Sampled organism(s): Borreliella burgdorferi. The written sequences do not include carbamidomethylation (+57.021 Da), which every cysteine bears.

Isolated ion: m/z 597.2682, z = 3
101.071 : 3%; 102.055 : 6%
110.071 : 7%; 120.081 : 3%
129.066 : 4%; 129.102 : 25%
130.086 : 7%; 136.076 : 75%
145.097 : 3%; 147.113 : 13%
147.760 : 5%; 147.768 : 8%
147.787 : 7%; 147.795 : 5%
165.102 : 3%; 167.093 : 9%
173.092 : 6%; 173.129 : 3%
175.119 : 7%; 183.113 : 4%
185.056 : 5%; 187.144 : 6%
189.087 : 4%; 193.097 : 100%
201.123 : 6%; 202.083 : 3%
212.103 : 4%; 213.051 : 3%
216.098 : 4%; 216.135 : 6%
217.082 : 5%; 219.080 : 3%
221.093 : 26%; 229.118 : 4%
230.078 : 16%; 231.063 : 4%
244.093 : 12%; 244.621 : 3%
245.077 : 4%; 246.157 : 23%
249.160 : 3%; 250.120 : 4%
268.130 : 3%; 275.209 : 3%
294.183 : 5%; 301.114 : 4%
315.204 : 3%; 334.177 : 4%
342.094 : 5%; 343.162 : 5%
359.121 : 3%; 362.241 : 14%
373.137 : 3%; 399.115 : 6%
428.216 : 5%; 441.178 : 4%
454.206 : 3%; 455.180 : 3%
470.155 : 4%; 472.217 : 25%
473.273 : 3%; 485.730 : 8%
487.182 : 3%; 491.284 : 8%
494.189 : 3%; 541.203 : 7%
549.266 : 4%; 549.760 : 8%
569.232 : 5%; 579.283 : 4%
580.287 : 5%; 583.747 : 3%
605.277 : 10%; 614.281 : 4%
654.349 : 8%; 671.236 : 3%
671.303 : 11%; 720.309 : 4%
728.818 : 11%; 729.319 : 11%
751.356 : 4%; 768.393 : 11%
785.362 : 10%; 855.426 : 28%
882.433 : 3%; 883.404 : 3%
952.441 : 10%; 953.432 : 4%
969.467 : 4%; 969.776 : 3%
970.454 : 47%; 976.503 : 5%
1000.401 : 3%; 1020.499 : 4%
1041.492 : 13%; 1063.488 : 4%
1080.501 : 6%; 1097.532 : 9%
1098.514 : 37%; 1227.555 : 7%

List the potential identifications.
GYLDNEGAN(+0.98)SNYESKK
Probability: 0.99
Competing matches: n/a

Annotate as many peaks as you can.
101.071 -> GA-CO internal, 102.055 -> imm E, 129.066 -> GA internal, 129.102 -> y1-H2O+, 130.086 -> y1-NH3+, 136.076 -> imm Y, 147.113 -> y1+, 189.087 -> ES-CO internal, 193.097 -> a2+, 201.123 -> LD-CO internal, 202.083 -> SN internal, 216.098 -> NE-CO internal, 216.135 -> SK internal, 217.082 -> ES internal, 221.093 -> b2+, 229.118 -> LD internal, 230.078 -> DN internal, 244.093 -> NE internal, 275.209 -> y2+, 301.114 -> NEG internal, 334.177 -> b3+, 343.162 -> LDN internal, 359.121 -> DNE internal, 362.241 -> y3+, 373.137 -> EGAN(+0.98) internal, 428.216 -> y7++, 473.273 -> y4-H2O+, 485.730 -> y8++, 491.284 -> y4+, 494.189 -> SNYE internal, 549.760 -> y10++, 605.277 -> y11-H2O++, 614.281 -> y11++, 654.349 -> y5+, 671.303 -> y12++, 720.309 -> y13-NH3++, 728.818 -> y13++, 729.319 -> y13++ isotope, 768.393 -> y6+, 785.362 -> y14++, 855.426 -> y7+, 952.441 -> y8-H2O+, 953.432 -> y8-NH3+, 970.454 -> y8+, 1041.492 -> y9+, 1080.501 -> y10-H2O+, 1098.514 -> y10+, 1227.555 -> y11+

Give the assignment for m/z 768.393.
The peak at m/z 768.393 is assigned to y6+, which represents the last 6 residues (NYESKK), charge 1+.